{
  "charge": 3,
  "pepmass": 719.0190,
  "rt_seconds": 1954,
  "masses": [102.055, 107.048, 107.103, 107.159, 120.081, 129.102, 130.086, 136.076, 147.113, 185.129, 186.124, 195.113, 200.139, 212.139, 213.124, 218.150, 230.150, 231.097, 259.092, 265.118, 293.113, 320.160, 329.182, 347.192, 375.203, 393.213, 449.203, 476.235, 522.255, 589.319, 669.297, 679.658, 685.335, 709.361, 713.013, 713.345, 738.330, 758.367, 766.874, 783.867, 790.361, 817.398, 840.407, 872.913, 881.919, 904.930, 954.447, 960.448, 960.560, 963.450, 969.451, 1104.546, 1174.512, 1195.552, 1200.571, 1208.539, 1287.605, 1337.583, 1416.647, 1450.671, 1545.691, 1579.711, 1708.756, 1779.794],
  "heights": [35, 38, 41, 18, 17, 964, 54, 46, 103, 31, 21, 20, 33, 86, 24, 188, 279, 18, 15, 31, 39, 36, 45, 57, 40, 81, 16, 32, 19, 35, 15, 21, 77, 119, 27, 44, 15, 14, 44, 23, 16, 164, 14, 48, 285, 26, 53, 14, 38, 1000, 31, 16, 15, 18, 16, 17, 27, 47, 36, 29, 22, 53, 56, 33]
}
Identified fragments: y16^2 = 963.450; y1-18 = 129.102; y15^2 = 881.919; b2 = 230.150; y2 = 218.150; y14^2 = 817.398; y12^2 = 709.361; y1 = 147.113; b2-18 = 212.139; b3 = 393.213; y17^3 = 685.335; y3 = 347.192; y1-17 = 130.086; y16-18^2 = 954.447; y15-18^2 = 872.913; imm Y = 136.076; y3-18 = 329.182; y13^2 = 766.874; precursor-17^3 = 713.345; b3-18 = 375.203; internal-YE = 293.113; imm E = 102.055; y5 = 589.319; y2-18 = 200.139; y4 = 476.235; b16^2 = 969.451; internal-AI = 185.129; internal-YE-28 = 265.118; precursor-18^3 = 713.013; b15^2 = 904.930; b2-17 = 213.124; b13^2 = 783.867; b4 = 522.255; internal-ET = 231.097; y9 = 1104.546; internal-EE = 259.092; b6 = 738.330; b14^2 = 840.407; b16-18^2 = 960.448; y13-17^2 = 758.367
Call: TKYETDAIQ(deam)RTEELEEAK - 95%
Calculated monoisotopic mass: 2154.0328 Da
Backbone bonds with an ion: 12 of 17
Measured neutral mass: 2154.035 Da
Residues whose order the peaks leave open: A7-Q9, R10-E13

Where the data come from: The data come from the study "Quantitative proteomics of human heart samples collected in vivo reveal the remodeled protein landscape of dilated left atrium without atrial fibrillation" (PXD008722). The material is from Homo sapiens. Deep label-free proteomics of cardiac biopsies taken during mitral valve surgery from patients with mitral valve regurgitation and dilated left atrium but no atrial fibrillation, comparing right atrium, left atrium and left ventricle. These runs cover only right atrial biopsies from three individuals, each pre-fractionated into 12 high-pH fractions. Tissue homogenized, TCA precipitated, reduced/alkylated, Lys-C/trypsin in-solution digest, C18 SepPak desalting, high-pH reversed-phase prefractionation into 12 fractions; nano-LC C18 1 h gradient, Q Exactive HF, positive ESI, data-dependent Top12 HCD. enzyme=trypsin. Note that fragmentation was by HCD.